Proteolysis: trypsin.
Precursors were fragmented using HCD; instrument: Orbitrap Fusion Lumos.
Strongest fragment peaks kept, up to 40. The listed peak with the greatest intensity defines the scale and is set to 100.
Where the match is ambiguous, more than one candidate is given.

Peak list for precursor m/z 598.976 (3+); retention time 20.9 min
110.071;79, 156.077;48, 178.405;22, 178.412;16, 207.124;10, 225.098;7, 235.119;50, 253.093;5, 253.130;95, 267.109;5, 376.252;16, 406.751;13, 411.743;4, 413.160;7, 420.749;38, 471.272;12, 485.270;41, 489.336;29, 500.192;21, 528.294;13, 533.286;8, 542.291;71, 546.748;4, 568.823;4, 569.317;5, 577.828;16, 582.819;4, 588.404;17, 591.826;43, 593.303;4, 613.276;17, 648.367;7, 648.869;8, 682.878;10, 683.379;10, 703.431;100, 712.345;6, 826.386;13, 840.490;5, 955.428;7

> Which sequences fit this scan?
* [+304.2071]-ALVDHENVISC[+57.0215]PH, 0.99

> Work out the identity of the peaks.
b4 703.431, y2 253.130, Imm-H 110.071, b7^2 542.291, y2-H2O 235.119, y1 156.077, b8^2 591.826, b6^2 485.270, b5^2 420.749, b2 489.336, y4 500.192, b3 588.404, y5 613.276, b1 376.252, y7 826.386, b10-H2O^2 iso1 683.379, b10-H2O^2 682.878, b9^2 iso1 648.869, b7-H2O^2 533.286, b9^2 648.367, y3 413.160, y8 955.428, internal DH-CO 225.098, y6 712.345, internal HE 267.109, internal DH 253.093, b5 840.490, b8-H2O^2 582.819, parent-NH3^3 593.303, b5-H2O^2 411.743, y9^2 546.748

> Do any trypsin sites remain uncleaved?
The peptide contains none.